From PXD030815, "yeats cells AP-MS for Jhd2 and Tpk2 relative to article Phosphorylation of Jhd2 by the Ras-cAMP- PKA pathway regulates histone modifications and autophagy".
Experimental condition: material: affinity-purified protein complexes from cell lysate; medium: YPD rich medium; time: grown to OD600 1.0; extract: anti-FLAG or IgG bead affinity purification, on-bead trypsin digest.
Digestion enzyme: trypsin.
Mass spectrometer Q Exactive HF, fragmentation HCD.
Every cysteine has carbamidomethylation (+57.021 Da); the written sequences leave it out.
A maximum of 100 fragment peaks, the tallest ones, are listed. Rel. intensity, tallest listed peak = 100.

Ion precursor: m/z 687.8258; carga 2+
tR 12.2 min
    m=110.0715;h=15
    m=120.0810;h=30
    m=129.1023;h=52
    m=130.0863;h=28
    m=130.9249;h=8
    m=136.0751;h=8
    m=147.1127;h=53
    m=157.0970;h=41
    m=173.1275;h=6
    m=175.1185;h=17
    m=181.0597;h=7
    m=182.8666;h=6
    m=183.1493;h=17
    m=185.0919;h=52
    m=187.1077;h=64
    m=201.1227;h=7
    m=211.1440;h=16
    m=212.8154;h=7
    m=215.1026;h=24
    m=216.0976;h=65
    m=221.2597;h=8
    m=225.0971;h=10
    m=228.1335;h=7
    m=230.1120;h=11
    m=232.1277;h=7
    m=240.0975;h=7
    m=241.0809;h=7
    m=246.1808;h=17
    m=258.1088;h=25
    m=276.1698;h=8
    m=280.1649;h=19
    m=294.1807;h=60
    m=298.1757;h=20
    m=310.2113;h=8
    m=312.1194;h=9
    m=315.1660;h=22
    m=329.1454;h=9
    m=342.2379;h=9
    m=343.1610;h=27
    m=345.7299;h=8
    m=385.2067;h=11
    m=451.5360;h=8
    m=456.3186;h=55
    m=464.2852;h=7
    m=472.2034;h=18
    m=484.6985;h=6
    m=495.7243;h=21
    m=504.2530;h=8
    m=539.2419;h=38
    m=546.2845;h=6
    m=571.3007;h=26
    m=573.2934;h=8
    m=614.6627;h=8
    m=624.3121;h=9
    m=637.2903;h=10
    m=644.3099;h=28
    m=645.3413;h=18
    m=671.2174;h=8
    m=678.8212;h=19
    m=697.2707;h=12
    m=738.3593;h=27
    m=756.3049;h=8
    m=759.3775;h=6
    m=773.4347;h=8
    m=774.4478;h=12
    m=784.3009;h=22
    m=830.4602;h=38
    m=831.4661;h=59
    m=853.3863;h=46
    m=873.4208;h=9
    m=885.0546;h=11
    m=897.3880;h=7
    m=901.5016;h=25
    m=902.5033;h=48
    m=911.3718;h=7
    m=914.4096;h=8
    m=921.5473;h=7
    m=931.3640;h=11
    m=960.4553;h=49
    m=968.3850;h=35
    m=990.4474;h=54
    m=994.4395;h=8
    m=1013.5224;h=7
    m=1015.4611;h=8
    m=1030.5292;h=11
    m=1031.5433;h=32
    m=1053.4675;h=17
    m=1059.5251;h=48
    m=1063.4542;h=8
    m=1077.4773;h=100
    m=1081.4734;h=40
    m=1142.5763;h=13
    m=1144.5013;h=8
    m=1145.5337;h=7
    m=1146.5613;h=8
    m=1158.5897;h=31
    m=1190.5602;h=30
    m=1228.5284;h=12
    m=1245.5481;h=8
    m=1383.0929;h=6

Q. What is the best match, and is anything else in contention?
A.
1. SPISHDNCGIFK - 0.99

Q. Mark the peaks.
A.
1077.4773 → y9
294.1807 → y2
990.4474 → y8
147.1127 → y1
129.1023 → y1-H2O
185.0919 → b2
853.3863 → y7
157.0970 → a2
1081.4734 → b10
539.2419 → y9++
968.3850 → b9
120.0810 → Imm-F
1190.5602 → y10
130.0863 → y1-NH3
644.3099 → y11++
738.3593 → y6
495.7243 → y8++
298.1757 → b3
280.1649 → b3-H2O
678.8212 → parent-H2O++
183.1493 → int PI-CO
211.1440 → int PI
110.0715 → Imm-H
1228.5284 → b11
385.2067 → b4
225.0971 → int SH
637.2903 → b6
624.3121 → y5
276.1698 → y2-H2O
504.2530 → b5-H2O
1063.4542 → b10-H2O
464.2852 → y4
911.3718 → b8
201.1227 → int IS
484.6985 → b9++
173.1275 → int IS-CO

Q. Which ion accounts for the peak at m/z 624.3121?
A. m/z 624.3121, ion y5, the last 5 residues (CGIFK), charge 1+.

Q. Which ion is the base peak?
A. The signal at m/z 1077.4773 is annotated y9: the last 9 residues (SHDNCGIFK), charge 1+.

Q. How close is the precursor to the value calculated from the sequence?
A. Theoretical m/z 687.8272; mass error -2.0 ppm.

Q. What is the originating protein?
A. Multifunctional tryptophan biosynthesis protein (TRP3, P00937), residues 118 to 129.